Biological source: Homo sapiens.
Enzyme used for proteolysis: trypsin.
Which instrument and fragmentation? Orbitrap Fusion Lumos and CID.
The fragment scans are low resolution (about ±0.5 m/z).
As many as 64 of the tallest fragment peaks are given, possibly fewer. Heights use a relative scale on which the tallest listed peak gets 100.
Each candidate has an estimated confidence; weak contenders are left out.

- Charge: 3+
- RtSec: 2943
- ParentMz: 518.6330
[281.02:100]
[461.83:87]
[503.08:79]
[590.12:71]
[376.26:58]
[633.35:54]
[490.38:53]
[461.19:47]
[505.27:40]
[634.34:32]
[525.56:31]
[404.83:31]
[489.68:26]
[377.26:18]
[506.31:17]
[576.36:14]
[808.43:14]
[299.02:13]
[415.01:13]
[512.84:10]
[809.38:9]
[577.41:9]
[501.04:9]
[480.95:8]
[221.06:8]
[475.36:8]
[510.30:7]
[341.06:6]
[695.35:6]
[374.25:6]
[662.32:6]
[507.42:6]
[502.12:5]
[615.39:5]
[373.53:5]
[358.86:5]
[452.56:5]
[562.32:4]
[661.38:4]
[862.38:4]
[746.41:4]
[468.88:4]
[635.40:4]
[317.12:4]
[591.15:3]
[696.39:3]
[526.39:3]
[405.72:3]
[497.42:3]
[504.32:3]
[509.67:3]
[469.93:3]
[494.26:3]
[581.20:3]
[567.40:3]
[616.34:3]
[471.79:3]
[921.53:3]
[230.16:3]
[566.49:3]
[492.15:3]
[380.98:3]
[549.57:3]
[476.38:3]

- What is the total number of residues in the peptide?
  It contains 13 residues.

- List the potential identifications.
  HAASTVQILGAEK(+229.16) (confidence 99%)

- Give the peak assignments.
  y1 (376.26) | y1 isotope (377.26) | b8++ (404.83) | b9++ (461.19) | b10-H2O++ (480.95) | b10++ (489.68) | y7++ (494.26) | y2 (505.27) | y2 isotope (506.31) | precursor-H2O+++ (512.84) | b11++ (525.56) | b6 (567.40) | y3 (576.36) | b12++ (590.12) | y4-H2O (615.39) | y4 (633.35) | b7 (695.35) | b7 isotope (696.39) | y5 (746.41) | b8 (808.43) | b8 isotope (809.38) | b9 (921.53)

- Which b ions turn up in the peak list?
  b6, b7, b8, b9, b10, b11 and b12.

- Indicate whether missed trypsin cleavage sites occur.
  The peptide contains none.

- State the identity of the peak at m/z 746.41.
  The signal at m/z 746.41 is annotated y5: the last 5 residues (LGAEK), charge 1+.

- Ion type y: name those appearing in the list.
  y1, y2, y3, y4, y5 and y7.